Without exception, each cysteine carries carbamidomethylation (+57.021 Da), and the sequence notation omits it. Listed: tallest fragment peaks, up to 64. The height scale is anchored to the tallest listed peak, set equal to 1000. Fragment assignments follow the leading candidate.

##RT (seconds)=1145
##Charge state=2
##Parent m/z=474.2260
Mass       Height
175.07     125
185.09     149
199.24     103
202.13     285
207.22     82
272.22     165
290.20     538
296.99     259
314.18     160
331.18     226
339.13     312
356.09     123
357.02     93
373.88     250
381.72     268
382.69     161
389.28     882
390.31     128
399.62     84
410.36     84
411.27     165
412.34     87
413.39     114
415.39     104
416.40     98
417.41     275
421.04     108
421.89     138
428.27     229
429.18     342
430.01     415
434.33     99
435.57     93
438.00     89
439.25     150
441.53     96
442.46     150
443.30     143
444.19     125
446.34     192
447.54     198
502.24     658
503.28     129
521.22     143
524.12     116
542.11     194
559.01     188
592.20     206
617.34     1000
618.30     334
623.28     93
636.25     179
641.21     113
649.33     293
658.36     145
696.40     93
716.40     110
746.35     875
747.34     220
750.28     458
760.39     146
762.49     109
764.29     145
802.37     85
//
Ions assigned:
- 175.07: y1
- 290.20: y2
- 389.28: y3
- 502.24: y4
- 617.34: y5
- 746.35: y6
- 373.88: y6²⁺
- 202.13: b2
- 331.18: b3
- 658.36: b6
- 272.22: y2-H2O
- 185.09: b2-NH3
- 314.18: b3-NH3
- 429.18: b4-NH3
- 390.31: y3 isotope
- 503.28: y4 isotope
- 618.30: y5 isotope
- 747.34: y6 isotope
Ranked matches:
1) SNEDLVDR (almost certain)
Elemental formula: C37H62N12O17 | Monoisotopic mass: 946.4356 Da | Bond coverage: 6 of 7 | Protein's organism: Drosophila melanogaster

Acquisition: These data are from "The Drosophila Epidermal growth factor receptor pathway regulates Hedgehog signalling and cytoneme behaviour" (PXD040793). Organism: Drosophila melanogaster. The protease here was trypsin. MS/MS on LTQ Orbitrap Velos, fragmentation by CID. Fragment tolerance: 0.5 m/z.